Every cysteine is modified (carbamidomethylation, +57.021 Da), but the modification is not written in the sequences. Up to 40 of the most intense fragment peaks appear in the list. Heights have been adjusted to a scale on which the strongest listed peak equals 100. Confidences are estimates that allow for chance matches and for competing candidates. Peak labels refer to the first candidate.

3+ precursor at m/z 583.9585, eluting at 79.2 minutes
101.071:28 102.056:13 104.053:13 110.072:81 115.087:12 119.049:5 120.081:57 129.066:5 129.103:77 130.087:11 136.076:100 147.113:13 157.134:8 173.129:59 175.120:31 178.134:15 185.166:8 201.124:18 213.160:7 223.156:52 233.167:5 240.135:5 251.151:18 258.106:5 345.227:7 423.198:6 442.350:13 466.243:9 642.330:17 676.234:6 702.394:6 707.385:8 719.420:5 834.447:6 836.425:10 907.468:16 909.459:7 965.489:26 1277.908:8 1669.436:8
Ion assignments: [(101.071, "Q immonium"), (102.056, "E immonium"), (110.072, "H immonium"), (136.076, "Y immonium"), (175.120, "y1"), (223.156, "a2"), (251.151, "b2"), (423.198, "b4"), (466.243, "y3"), (707.385, "y5"), (836.425, "y6"), (907.468, "y7")]
Best candidate: HIGDYEKAEQIYQR
Probability: 0.99
Modifications: none; Theoretical neutral mass: 1748.8482 Da; Precursor error: +3.1 ppm; Explained intensity: 46%; Stretches of unproven order: H1-I2, G3-D4, Y5-K7, Q10-I11, Y12-Q13

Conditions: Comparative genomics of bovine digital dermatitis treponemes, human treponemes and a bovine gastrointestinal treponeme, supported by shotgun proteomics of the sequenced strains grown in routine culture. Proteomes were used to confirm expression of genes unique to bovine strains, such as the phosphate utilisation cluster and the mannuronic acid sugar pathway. Experimental condition: organism: Treponema sp. T19; material: cell pellet. Cleavage enzyme: trypsin. MS/MS acquired on Q Exactive.